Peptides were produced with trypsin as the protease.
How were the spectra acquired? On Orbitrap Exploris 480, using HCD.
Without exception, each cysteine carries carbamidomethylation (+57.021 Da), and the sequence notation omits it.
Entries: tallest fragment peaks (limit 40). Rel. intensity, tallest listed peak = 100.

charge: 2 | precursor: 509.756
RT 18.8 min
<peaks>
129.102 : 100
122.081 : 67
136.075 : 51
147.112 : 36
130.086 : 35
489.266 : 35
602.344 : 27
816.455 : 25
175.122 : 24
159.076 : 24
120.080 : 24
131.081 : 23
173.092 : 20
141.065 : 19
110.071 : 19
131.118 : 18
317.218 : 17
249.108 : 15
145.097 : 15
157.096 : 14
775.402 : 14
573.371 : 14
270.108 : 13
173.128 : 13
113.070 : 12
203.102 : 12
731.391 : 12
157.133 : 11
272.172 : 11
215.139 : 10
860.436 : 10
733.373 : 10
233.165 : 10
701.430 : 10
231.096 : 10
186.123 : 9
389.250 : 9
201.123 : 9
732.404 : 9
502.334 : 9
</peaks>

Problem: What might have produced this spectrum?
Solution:
1. GTEELGN[Deamidated]GLK (almost certain)

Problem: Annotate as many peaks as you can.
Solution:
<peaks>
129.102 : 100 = y1-H2O
122.081 : 67 = ?
136.075 : 51 = ?
147.112 : 36 = y1
130.086 : 35 = y1-NH3
489.266 : 35 = y5
602.344 : 27 = y6
816.455 : 25 = ?
175.122 : 24 = ?
159.076 : 24 = b2
120.080 : 24 = ?
131.081 : 23 = a2
173.092 : 20 = ?
141.065 : 19 = b2-H2O
110.071 : 19 = ?
131.118 : 18 = ?
317.218 : 17 = y3
249.108 : 15 = ?
145.097 : 15 = ?
157.096 : 14 = ?
775.402 : 14 = ?
573.371 : 14 = ?
270.108 : 13 = b3-H2O
173.128 : 13 = ?
113.070 : 12 = ?
203.102 : 12 = ?
731.391 : 12 = y7
157.133 : 11 = ?
272.172 : 11 = ?
215.139 : 10 = ?
860.436 : 10 = y8
733.373 : 10 = ?
233.165 : 10 = ?
701.430 : 10 = ?
231.096 : 10 = ?
186.123 : 9 = ?
389.250 : 9 = ?
201.123 : 9 = ?
732.404 : 9 = ?
502.334 : 9 = ?
</peaks>

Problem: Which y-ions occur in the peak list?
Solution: y1, y3, y5, y6, y7 and y8.

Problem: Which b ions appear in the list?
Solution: b2.